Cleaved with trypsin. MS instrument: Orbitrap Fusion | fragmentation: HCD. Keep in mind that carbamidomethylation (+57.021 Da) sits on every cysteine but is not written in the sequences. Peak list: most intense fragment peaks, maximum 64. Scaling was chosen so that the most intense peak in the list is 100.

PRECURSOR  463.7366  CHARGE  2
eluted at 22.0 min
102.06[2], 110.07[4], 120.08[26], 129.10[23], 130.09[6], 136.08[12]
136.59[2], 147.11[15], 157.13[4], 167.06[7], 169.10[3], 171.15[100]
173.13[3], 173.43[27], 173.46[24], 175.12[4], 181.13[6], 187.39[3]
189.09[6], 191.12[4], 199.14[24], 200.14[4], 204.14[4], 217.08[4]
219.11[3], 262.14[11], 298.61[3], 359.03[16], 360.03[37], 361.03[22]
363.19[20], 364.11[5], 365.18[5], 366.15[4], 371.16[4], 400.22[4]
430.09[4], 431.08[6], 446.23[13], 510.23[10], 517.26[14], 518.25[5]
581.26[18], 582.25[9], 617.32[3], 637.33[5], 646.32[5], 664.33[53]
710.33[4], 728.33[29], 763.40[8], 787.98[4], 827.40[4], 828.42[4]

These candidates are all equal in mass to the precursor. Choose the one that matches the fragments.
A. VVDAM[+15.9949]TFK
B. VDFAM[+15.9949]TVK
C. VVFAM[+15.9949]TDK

VVFAM[+15.9949]TDK, candidate C.

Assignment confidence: very strong
Peak identities:
- immonium F, 120.08
- y1-H2O, 129.10
- y1-NH3, 130.09
- y1, 147.11
- a2, 171.15
- b2-H2O, 181.13
- int TD-CO, 189.09
- int FA-CO, 191.12
- b2, 199.14
- int TD, 217.08
- int FA, 219.11
- y2, 262.14
- y3, 363.19
- int FAM[+15.9949], 366.15
- y4-CH4SO, 446.23
- y4, 510.23
- y5-CH4SO, 517.26
- y5, 581.26
- y6-CH4SO, 664.33
- y6, 728.33
- y7-CH4SO, 763.40
- y7, 827.40